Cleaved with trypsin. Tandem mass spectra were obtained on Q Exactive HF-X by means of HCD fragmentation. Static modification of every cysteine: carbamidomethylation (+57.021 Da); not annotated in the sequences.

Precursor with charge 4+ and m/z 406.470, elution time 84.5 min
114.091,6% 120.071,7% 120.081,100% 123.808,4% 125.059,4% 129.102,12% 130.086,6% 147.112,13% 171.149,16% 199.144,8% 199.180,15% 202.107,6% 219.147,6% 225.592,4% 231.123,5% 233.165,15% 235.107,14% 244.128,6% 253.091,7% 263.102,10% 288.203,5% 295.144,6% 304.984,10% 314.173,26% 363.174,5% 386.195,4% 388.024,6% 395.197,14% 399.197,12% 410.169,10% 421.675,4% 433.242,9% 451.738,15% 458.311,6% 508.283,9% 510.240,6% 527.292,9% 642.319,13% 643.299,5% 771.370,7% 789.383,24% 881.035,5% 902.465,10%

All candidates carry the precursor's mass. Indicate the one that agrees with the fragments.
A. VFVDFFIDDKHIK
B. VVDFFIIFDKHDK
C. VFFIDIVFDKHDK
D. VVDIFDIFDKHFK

The answer is VVDFFIIFDKHDK, option B. Compare the matched b and y ions: 2 for A, 11 for B, 6 for C and 3 for D.

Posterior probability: 0.99
Matched peaks:
ion	m/z
Imm-F	120.08
b3	314.17
y6	789.38
a2	171.15
y7^2+	451.74
int DF-CO	235.11
y6^2+	395.20
y1	147.11
y5	642.32
y1-H2O	129.10
y3	399.20
int DFF	410.17
y7	902.47
int DF	263.10
y8^2+	508.28
y4	527.29
b2	199.14
int HD	253.09
y6-H2O	771.37
y1-NH3	130.09
y2-H2O	244.13
int FF	295.14
y6-H2O^2+	386.20